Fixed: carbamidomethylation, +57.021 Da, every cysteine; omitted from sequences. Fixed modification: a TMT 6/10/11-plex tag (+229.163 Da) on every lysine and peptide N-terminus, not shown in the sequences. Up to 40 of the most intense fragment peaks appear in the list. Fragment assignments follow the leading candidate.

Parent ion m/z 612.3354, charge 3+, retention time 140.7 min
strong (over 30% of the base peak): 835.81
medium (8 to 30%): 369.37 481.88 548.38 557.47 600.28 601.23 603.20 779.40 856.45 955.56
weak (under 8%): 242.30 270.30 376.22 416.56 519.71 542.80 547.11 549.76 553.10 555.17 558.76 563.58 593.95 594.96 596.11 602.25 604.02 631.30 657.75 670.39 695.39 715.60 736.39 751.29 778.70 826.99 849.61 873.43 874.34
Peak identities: b6^2 = 481.88, b8^2 = 603.20, y5 = 631.30, b4 = 736.39, b11^2 = 779.40, b12^2 = 835.81, b5 = 849.61, y7-17 = 856.45, y7 = 873.43, y7 iso1 = 874.34
Best match: EYLTLLNQSHQLF (prob. 99%)
Modifications: only the fixed ones; Precursor mass error: +0.9 ppm; Backbone bonds with an ion: 6 of 12; Taxon: Paratrimastix pyriformis; Neutral mass: 1833.984 Da; Specificity: one end was not made by the enzyme; Order taken from the database: E1-T4, N7-Q8, S9-Q11

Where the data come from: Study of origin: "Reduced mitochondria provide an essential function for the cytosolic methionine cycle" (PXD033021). Organism(s): Paratrimastix pyriformis. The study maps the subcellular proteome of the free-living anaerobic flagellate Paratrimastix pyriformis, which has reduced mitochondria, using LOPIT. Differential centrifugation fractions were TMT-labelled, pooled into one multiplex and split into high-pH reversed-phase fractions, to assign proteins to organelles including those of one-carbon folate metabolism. The sample: material: cells; tmt channels: differential centrifugation subcellular fractions (LOPIT). The enzyme used for digestion was trypsin. Spectra were recorded on Orbitrap Fusion using CID fragmentation. MS2 resolution: low (0.5 m/z tolerance).